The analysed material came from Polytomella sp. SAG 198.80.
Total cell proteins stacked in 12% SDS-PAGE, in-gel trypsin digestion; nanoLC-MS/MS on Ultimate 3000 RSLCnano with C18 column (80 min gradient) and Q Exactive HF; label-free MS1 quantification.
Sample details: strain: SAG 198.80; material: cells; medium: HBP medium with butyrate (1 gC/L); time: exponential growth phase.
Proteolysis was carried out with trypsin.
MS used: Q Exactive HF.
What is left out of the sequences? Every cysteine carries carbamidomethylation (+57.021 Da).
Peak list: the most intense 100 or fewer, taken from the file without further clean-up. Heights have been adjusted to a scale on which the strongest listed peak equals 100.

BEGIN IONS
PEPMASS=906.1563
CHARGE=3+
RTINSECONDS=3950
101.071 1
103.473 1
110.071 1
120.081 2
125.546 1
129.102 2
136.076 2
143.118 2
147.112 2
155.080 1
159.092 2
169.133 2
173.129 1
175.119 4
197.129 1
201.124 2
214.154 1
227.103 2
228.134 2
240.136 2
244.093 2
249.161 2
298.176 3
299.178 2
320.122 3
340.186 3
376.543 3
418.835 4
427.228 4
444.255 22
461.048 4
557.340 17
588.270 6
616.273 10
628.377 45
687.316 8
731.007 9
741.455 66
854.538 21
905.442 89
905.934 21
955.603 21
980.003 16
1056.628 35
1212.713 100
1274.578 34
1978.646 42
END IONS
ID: WSIDNPEISYSVLGVTTILALPATR [0.90]
Modifications: none
Molecular formula: C124H198N30O38
Calculated monoisotopic mass: 2715.4483 Da
Precursor mass error: -0.5 ppm
Matched intensity: 63%
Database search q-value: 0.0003
Protein match: Uncharacterized protein (PPAR00522_LOCUS16029, A0A6U0XHU4)
Protein positions: 95-119
Precursor neutral mass: 2715.447 Da
Order not fixed by the main ion series: W1-N5, P6-L13, G14-V15, P22-T24
Assignments: imm Y at 136.076, imm W at 159.092, SI-28 internal at 173.129, y1 at 175.119, SI internal at 201.124, PE internal at 227.103, PEI internal at 340.186, y4-17 at 427.228, y4 at 444.255, y5 at 557.340, b5 at 616.273, y6 at 628.377, y7 at 741.455, y8 at 854.538, y9 at 955.603, y10 at 1056.628, y12 at 1212.713, b11-18 at 1274.578